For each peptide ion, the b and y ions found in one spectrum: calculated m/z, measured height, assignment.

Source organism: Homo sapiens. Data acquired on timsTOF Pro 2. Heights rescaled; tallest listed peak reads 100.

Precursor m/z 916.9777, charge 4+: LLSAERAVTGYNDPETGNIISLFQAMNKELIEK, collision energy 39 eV
(471.274) 50 b9(2+)
(502.324) 23 y4
(638.338) 42 b12(2+)
(670.388) 30 b6
(675.858) 9 y11(2+)
(695.852) 47 b13(2+)
(741.425) 19 b7
(759.461) 41 y6
(808.899) 31 b15(2+)
(832.458) 38 y14(2+)
(840.494) 38 b8
(873.504) 22 y7
(941.541) 30 b9
(944.955) 28 b18(2+)
(974.532) 60 y17(2+)
(998.563) 40 b10
(1025.056) 100 y18(2+)
(1089.577) 51 y19(2+)
(1138.104) 41 y20(2+)
(1161.626) 25 b11
(1195.617) 65 y21(2+)
(1203.640) 22 y10
(1252.639) 80 y22(2+)
(1334.170) 46 y23(2+)
(1350.709) 34 y11
(1390.696) 24 b13

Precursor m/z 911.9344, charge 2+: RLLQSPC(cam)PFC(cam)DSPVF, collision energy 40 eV
(362.207) 86 y3
(449.239) 43 y4
(511.335) 100 b4
(598.367) 49 b5
(724.297) 56 y6
(855.451) 74 b7
(968.418) 63 y8
(1099.572) 48 b9
(1128.449) 53 y9
(1225.502) 85 y10
(1259.602) 35 b10
(1374.629) 57 b11
(1440.592) 41 y12
(1461.661) 65 b12

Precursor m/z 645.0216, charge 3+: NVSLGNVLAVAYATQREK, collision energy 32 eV
(301.151) 14 b3
(414.235) 7 b4
(432.257) 10 y3
(471.256) 24 b5
(483.754) 14 y8(2+)
(533.288) 12 y9(2+)
(560.315) 11 y4
(568.807) 18 y10(2+)
(625.349) 11 y11(2+)
(661.363) 15 y5
(674.883) 13 y12(2+)
(684.367) 6 b7
(731.904) 16 y13(2+)
(732.400) 20 y6
(760.415) 54 y14(2+)
(816.957) 21 y15(2+)
(860.473) 100 y16(2+)
(895.463) 23 y7
(910.007) 18 y17(2+)
(966.500) 29 y8
(967.557) 11 b10
(1065.569) 17 y9
(1136.606) 19 y10
(1249.690) 17 y11
(1348.758) 6 y12
(1519.823) 8 y14

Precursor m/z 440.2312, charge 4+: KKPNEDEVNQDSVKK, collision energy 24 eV
(257.197) 87 b2
(275.208) 78 y2
(461.308) 49 y4
(470.740) 100 b8(2+)
(527.762) 63 b9(2+)
(576.335) 50 y5
(597.336) 62 b5
(704.394) 30 y6
(818.437) 52 y7
(841.405) 73 b7
(940.473) 23 b8

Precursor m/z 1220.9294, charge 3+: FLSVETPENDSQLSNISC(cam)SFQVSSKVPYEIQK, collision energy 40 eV
(447.260) 34 b4
(576.303) 7 b5
(589.824) 52 y10(2+)
(677.350) 26 b6
(777.414) 24 y6
(900.453) 22 y15(2+)
(1178.642) 22 y10
(1221.620) 100 y21(2+)
(1492.719) 23 y26(2+)

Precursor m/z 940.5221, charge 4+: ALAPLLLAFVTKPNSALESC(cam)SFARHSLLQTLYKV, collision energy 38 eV
(466.302) 79 b5
(579.386) 46 b6
(692.471) 94 b7
(763.508) 100 b8
(910.576) 20 b9
(925.543) 65 b18(2+)
(955.501) 69 y16(2+)
(1076.565) 82 y18(2+)
(1155.599) 58 y20(2+)
(1261.147) 68 y22(2+)
(1325.194) 54 y23(2+)
(1425.253) 37 y25(2+)

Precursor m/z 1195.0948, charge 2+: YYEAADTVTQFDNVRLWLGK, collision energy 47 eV
(456.177) 100 b3
(503.298) 52 y4
(713.278) 16 b6
(772.483) 60 y6
(985.594) 67 y8
(1014.441) 84 b9
(1142.500) 27 b10
(1404.595) 67 b12
(1676.912) 27 y14

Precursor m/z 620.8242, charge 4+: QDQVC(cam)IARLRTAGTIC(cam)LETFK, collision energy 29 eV
(244.093) 27 b2
(294.181) 49 y2
(399.197) 46 y6(2+)
(471.220) 37 b4
(524.271) 36 y4
(620.816) 100 y11(2+)
(620.833) 47 b10(2+)
(631.250) 48 b5
(637.356) 51 y5
(671.356) 29 b11(2+)
(785.910) 36 b14(2+)
(797.386) 21 y6
(910.470) 30 y7

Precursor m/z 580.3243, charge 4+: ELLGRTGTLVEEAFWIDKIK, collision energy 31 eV
(260.197) 59 y2
(388.292) 36 y3
(401.745) 70 y6(2+)
(475.279) 68 y7(2+)
(503.319) 58 y4
(616.403) 87 y5
(689.374) 56 y11(2+)
(796.440) 47 y13(2+)
(802.482) 48 y6
(828.457) 48 b8
(941.541) 41 b9
(949.551) 34 y7
(953.525) 100 y16(2+)
(1020.588) 49 y8
(1038.578) 70 y18(2+)
(1040.610) 11 b10
(1149.630) 29 y9
(1169.652) 7 b11
(1278.673) 59 y10
(1377.741) 25 y11
(1516.801) 60 b14

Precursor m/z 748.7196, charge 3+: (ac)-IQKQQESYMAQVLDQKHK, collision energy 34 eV
(738.861) 81 b12(2+)
(916.946) 74 b15(2+)
(916.952) 100 y15(2+)
(980.993) 68 b16(2+)
(980.999) 76 y16(2+)
(1049.523) 14 b17(2+)
(1066.600) 62 y9

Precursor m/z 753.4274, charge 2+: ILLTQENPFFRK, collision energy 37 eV
(227.175) 4 b2
(340.259) 39 b3
(441.307) 31 b4
(450.282) 18 y3
(569.366) 31 b5
(597.351) 32 y4
(694.404) 100 y5
(698.408) 22 b6
(808.446) 75 y6
(812.451) 45 b7
(937.489) 41 y7
(1056.572) 21 b9
(1065.548) 83 y8
(1166.595) 20 y9
(1203.641) 23 b10
(1279.679) 21 y10
(1359.742) 8 b11

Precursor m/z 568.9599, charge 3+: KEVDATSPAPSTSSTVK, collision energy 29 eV
(246.181) 5 y2
(258.145) 4 b2
(347.229) 3 y3
(357.213) 2 b3
(366.182) 2 b7(2+)
(403.716) 49 y8(2+)
(414.709) 6 b8(2+)
(434.261) 4 y4
(439.235) 6 y9(2+)
(450.227) 3 b9(2+)
(472.240) 2 b4
(487.761) 21 y10(2+)
(498.753) 5 b10(2+)
(521.293) 6 y5
(531.277) 4 y11(2+)
(542.269) 2 b11(2+)
(543.277) 9 b5
(592.793) 3 b12(2+)
(622.341) 11 y6
(644.325) 9 b6
(709.373) 29 y7
(730.349) 2 b15(2+)
(731.357) 49 b7
(806.425) 100 y8
(828.410) 3 b8
(877.463) 8 y9
(899.447) 30 b9
(974.515) 7 y10
(1061.547) 2 y11
(1083.532) 2 b11
(1162.595) 3 y12

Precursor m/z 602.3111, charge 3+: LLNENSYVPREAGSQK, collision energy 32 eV
(227.175) 6 b2
(341.218) 6 b3
(362.203) 10 y3
(419.225) 7 y4
(436.733) 12 y8(2+)
(470.261) 6 b4
(486.267) 13 y9(2+)
(490.262) 6 y5
(567.799) 7 y10(2+)
(611.315) 15 y11(2+)
(619.305) 7 y6
(658.336) 9 b11(2+)
(668.336) 23 y12(2+)
(671.336) 9 b6
(732.857) 32 y13(2+)
(775.406) 8 y7
(789.879) 100 y14(2+)
(829.910) 7 b15(2+)
(846.421) 26 y15(2+)
(872.458) 25 y8
(933.468) 4 b8
(971.527) 5 y9
(1134.590) 7 y10
(1221.622) 18 y11
(1335.665) 4 y12